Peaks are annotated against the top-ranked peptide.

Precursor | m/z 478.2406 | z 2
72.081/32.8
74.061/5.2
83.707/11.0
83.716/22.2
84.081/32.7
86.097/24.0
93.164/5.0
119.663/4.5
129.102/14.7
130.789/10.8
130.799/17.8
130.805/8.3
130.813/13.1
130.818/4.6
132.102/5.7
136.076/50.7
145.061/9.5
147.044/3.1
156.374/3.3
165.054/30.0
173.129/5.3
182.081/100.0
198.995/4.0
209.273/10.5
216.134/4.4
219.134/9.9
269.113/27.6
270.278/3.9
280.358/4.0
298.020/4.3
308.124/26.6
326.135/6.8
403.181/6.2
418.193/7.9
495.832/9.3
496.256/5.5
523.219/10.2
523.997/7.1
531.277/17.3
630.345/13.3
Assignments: 182.081 (y1) | 269.113 (y2) | 326.135 (y3) | 216.134 (b2) | 418.193 (b4) | 531.277 (b5) | 630.345 (b6) | 308.124 (y3-H2O) | 145.061 (int(GS)) | 403.181 (int(SSDL)) | 72.081 (imm. V) | 84.081 (imm. K-NH3) | 86.097 (imm. L/I) | 136.076 (imm. Y)
First choice: KSSDLVGSY, probability 99%
Monoisotopic mass: 954.4658 Da; Precursor mass error: +0.9 ppm; Share of listed intensity explained: 61%; Backbone bonds with an ion: 6 of 8; Taxon: Homo sapiens

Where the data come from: The sample material stems from Homo sapiens. Conditions of this sample: material: leukemic blasts; clinical group: acute myeloid leukemia; extract: MHC class I peptides. Prep note: protease digestion skipped. The mass spectrometer used for acquisition was Q Exactive HF.